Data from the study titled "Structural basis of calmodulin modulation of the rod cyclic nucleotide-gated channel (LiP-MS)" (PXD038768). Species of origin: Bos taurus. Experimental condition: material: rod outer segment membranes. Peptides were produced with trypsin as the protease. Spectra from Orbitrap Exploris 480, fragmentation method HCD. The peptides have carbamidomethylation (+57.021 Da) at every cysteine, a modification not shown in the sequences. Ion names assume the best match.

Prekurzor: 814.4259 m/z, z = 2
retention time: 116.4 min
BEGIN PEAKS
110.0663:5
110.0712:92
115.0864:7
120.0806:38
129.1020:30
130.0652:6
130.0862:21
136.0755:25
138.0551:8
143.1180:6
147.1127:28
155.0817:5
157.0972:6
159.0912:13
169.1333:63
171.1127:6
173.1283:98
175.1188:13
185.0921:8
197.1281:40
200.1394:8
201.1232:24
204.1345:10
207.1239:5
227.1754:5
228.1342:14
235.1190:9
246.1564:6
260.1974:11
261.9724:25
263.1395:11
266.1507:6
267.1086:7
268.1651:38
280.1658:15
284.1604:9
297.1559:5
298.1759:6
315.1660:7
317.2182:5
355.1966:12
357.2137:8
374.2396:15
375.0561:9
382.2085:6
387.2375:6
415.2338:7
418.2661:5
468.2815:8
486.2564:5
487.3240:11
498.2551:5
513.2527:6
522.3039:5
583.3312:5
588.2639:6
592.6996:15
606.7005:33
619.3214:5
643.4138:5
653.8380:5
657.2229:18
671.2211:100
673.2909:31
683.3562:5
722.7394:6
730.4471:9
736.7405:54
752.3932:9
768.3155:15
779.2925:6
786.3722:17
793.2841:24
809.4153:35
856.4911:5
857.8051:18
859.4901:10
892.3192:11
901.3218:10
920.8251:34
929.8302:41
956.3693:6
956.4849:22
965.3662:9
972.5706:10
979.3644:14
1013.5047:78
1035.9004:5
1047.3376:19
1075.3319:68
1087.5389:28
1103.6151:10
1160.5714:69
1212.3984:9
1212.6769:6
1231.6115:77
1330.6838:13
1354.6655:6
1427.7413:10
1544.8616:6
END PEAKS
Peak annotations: 175.1188 [y1 +R]; 246.1564 [y2 +A]; 522.3039 [y4 +YL]; 752.3932 [y6 +TE]; 809.4153 [y7 +G]; 956.4849 [y8 +F]; 1013.5047 [y9 +G]; 1160.5714 [y10 +F]; 1231.6115 [y11 +A]; 1330.6838 [y12 +V]; 1427.7413 [y13 +P]; 201.1232 [b2 +LS]; 298.1759 [b3 +P]; 468.2815 [b5 +VA]; 498.2551 [y9-H2O^2+]; 280.1658 [b3-H2O]; 173.1283 [a2]; 266.1507 [internal SPV-H2O]; 268.1651 [internal PVA]; 284.1604 [internal SPV]; 355.1966 [internal SPVA]; 415.2338 [internal PVAF]; 619.3214 [internal PVAFGF]; 120.0806 [F immonium]; 136.0755 [Y immonium]
Leading candidate: LSPVAFGFGTEYLAR
Confidence in the match: 0.99
Calculated monoisotopic mass: 1626.8406 Da
Explained intensity: 34%
From protein: Retinal-specific phospholipid-transporting ATPase ABCA4 (ABCA4, F1MWM0)
Position in protein: 797-811
Species: Bos taurus
Measured neutral mass: 1626.837 Da
Peptide ends: one end was not made by the enzyme
Stretches of unproven order: L1-S2, T10-E11, Y12-L13